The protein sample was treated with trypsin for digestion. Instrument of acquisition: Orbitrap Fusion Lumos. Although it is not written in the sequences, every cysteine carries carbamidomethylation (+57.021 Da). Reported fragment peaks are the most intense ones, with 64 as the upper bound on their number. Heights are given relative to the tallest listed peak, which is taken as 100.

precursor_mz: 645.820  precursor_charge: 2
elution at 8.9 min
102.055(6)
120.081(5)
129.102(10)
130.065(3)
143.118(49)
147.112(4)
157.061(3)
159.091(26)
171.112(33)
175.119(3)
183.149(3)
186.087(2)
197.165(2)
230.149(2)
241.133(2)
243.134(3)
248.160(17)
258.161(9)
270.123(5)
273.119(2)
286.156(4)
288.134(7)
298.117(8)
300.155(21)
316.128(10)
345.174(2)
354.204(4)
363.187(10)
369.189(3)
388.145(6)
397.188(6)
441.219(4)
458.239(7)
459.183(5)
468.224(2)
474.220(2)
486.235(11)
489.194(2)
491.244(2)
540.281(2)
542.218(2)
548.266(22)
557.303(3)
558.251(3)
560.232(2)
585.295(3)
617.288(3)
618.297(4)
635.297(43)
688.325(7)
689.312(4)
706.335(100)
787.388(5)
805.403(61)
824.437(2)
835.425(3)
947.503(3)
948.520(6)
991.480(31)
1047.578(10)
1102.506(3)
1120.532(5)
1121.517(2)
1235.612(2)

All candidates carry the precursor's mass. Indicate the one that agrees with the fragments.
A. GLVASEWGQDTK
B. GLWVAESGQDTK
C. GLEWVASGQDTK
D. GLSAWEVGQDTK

The answer is C. Number of matched b and y ions: 8 for A, 8 for B, 13 for C and 7 for D.

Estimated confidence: very high, 99%
What each peak is: y7 706.335 | y8 805.403 | a2 143.118 | y6 635.297 | b2 171.112 | y9 991.480 | W immonium 159.091 | y5 548.266 | b3 300.155 | y2 248.160 | b4 486.235 | y1-H2O 129.102 | int. EW 316.128 | y3 363.187 | int. WV-CO 258.161 | int. EW-H2O 298.117 | a4 458.239 | int. EW-CO 288.134 | y7-H2O 688.325 | E immonium 102.055 | int. SGQD 388.145 | y8-H2O 787.388 | y10 1120.532 | int. WV 286.156 | y1 147.112 | y7-NH3 689.312 | y10-H2O 1102.506 | int. LE 243.134 | y6-H2O 617.288 | y2-H2O 230.149 | b4-H2O 468.224 | y3-H2O 345.174 | int. GQ 186.087 | int. SGQ 273.119 | y4-NH3 474.220 | y4 491.244